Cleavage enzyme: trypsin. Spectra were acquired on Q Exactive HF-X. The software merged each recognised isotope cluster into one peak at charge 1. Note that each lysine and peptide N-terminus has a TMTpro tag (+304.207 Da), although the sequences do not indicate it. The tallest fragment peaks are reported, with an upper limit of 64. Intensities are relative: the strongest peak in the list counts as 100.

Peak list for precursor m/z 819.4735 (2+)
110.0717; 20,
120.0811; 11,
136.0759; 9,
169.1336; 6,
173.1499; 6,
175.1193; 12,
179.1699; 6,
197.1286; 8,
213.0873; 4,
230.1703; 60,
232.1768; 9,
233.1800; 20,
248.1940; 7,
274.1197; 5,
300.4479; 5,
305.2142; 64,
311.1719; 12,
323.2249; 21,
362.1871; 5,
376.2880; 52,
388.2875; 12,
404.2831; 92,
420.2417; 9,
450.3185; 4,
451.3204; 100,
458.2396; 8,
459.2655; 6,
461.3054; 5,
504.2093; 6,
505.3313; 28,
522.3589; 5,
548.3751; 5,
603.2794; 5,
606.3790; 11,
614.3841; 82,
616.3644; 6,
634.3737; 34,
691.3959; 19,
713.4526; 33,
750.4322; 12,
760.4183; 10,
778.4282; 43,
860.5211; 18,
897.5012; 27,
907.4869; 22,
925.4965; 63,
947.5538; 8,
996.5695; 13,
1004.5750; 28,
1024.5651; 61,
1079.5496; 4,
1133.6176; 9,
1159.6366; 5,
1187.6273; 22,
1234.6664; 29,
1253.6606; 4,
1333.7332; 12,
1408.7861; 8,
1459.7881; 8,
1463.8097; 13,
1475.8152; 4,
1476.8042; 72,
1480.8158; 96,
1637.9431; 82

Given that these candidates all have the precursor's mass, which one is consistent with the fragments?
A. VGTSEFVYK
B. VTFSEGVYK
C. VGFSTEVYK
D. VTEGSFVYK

D, i.e. VTEGSFVYK. Series b and y, matched ions: 11 for A, 10 for B, 9 for C and 16 for D.

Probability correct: 0.99
Peak labels: {"y(1)": 451.3204, "y(2)": 614.3841, "y(3)": 713.4526, "y(4)": 860.5211, "y(5)": 947.5538, "y(6)": 1004.5750, "y(7)": 1133.6176, "y(8)": 1234.6664, "b(1)": 404.2831, "b(2)": 505.3313, "b(3)": 634.3737, "b(4)": 691.3959, "b(5)": 778.4282, "b(6)": 925.4965, "b(7)": 1024.5651, "b(8)": 1187.6273, "b(3)-H2O": 616.3644, "b(5)-H2O": 760.4183, "b(6)-H2O": 907.4869, "a(1)": 376.2880, "a(3)": 606.3790, "a(5)": 750.4322, "a(6)": 897.5012, "a(7)": 996.5695, "a(8)": 1159.6366, "precursor": 1637.9431, "imm(F)": 120.0811, "imm(Y)": 136.0759, "cleaved tag": 305.2142}